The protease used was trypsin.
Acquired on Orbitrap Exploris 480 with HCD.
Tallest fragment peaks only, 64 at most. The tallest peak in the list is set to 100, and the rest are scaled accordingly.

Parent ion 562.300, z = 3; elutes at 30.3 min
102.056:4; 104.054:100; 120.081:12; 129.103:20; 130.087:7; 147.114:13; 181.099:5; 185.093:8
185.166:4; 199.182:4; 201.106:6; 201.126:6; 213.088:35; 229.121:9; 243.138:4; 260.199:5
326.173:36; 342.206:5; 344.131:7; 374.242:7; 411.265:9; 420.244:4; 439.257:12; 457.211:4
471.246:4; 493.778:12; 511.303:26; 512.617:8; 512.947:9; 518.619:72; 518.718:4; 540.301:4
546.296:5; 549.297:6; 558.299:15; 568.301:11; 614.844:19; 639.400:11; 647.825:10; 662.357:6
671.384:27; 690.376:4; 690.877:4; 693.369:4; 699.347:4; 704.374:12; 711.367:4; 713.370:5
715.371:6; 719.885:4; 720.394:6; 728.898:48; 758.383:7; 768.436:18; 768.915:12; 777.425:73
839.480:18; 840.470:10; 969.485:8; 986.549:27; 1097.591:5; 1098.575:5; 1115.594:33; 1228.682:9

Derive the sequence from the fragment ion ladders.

In neutral form, the 3+ precursor at m/z 562.300 has a mass of 1683.878 Da.

The y ions, taken from the C-terminus, build up from water plus a proton (19.018):
y1 147.114: +128.096 = K
y2 260.199: +113.085 = L/I
y3 374.242: +114.043 = N
y4 511.303: +137.061 = H
y5 639.400: +128.097 = K
y6 768.436: +129.036 = E
y7 839.480: +71.044 = A
y8 986.549: +147.069 = F
y9 1115.594: +129.045 = E
y10 1228.682: +113.088 = L/I
Gap between the last y ion and the whole peptide (MH+): 456.20 = an unresolved gap

Stepping through the b ions from the N-terminus, beginning from a proton (1.007):
b? 344.131: +343.124 = an unresolved gap
b? 457.211: +113.080 = L/I
b? 699.347: +242.136 = a gap that may be E + L/I, or K + N (this step gives no order)

The steps fix [gap 343.124]LLEFAEKHNLK, where a mass stands for residues that they leave open. L stands for leucine or isoleucine, which have the same mass.

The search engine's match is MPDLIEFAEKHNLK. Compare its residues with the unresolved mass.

MPD weighs 343.120, for the gap of 343.124.
The peptide's calculated mass is 1683.865 Da.

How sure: 0.99
Peak annotations: y(1) = 147.11, y(2) = 260.20, y(3) = 374.24, y(4) = 511.30, y(5) = 639.40, y(6) = 768.44, y(7) = 839.48, y(7)++ = 420.24, y(8) = 986.55, y(8)++ = 493.78, y(9) = 1115.59, y(9)++ = 558.30, y(10) = 1228.68, y(10)++ = 614.84, y(11)++ = 671.38, y(12)++ = 728.90, y(13)++ = 777.43, y(13)+++ = 518.62, b(3) = 344.13, b(4) = 457.21, b(6) = 699.35, y(1)-H2O = 129.10, y(1)-NH3 = 130.09, y(9)-H2O = 1097.59, y(9)-NH3 = 1098.58, y(9)-H2O++ = 549.30, y(13)-NH3++ = 768.92, a(2) = 201.11, internal PD-CO = 185.09, internal DL-CO = 201.13, internal PD = 213.09, internal DL = 229.12, internal IE = 243.14, internal PDL = 326.17, internal DLI = 342.21, internal PDLI = 439.26, internal DLIE = 471.25, internal PDLIE = 568.30, internal PDLIEF = 715.37, immonium E = 102.06, immonium M = 104.05, immonium F = 120.08